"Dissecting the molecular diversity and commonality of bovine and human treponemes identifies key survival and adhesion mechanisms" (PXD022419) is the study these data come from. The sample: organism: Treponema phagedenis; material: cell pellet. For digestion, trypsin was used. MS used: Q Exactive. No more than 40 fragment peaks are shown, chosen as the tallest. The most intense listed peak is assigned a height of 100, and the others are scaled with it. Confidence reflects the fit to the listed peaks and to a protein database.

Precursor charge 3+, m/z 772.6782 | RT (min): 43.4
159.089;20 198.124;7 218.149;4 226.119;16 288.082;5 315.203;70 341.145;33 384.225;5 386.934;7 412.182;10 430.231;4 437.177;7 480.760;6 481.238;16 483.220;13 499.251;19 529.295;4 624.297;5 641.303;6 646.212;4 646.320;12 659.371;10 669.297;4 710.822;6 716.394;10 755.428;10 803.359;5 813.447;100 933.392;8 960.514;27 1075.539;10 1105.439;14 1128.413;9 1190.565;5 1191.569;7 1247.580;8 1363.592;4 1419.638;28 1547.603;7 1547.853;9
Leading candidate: GGNPQDAAWGDGN(deam)DFPGTKDPAK
Assignment confidence: 0.99
Modified residues: deamidation on N13 | Precursor error: +1.6 ppm | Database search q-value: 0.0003 | Stretches of unproven order: G1-A8, G10-D11, T18-K19, A22-K23
Fragment assignments: 218.149: y2; 315.203: y3; 430.231: y4; 659.371: y6; 716.394: y7; 813.447: y8; 960.514: y9; 480.760: y9++; 1075.539: y10; 1190.565: y11; 1247.580: y12; 624.297: y12++; 1419.638: y14; 803.359: y15++; 437.177: b5-NH3; 198.124: internal PQ-CO; 226.119: internal PQ; 288.082: internal DGN(deam); 341.145: internal PQD; 384.225: internal PGTK; 412.182: internal PQDA; 483.220: internal PQDAA; 499.251: internal PGTKD; 669.297: internal PQDAAW; 159.089: imm W; 1191.569: y11 isotope